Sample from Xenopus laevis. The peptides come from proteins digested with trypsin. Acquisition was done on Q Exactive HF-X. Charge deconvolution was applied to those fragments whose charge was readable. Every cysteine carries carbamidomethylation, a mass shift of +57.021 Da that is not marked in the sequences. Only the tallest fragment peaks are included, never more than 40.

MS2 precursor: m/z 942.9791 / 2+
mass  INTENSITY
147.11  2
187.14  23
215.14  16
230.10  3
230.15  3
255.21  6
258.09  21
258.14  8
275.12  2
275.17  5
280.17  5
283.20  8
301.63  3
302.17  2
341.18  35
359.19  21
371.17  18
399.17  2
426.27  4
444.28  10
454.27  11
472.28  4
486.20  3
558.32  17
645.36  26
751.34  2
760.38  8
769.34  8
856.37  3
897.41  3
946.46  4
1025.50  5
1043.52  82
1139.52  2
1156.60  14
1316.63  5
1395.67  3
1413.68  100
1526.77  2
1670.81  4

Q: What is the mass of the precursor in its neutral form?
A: 1883.944 Da; that is (m/z − 1.00728) times 2.

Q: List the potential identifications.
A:
#1 TISGLPCLPWDSPSVQK (confidence 99%)

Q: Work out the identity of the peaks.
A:
mz,ion
147.11,y1
187.14,a2
215.14,b2
230.10,int. PC-CO
258.09,int. PC
258.14,y2-NH3
275.17,y2
302.17,b3
341.18,b4-H2O
359.19,b4
371.17,int. LPC
399.17,int. PWD
444.28,a5
454.27,b5-H2O
472.28,b5
486.20,int. PWDS
558.32,y5
645.36,y6
760.38,y7
769.34,int. PCLPWD
946.46,y8
1025.50,y9-H2O
1043.52,y9
1156.60,y10
1316.63,y11
1395.67,y12-H2O
1413.68,y12
1526.77,y13
1670.81,y15

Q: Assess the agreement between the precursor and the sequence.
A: Expected m/z 942.9798; deviation -0.8 ppm.

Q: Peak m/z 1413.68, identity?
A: Identity of m/z 1413.68: y12 - the last 12 residues (PCLPWDSPSVQK), charge 1+.

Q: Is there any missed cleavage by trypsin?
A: Missed cleavages: none.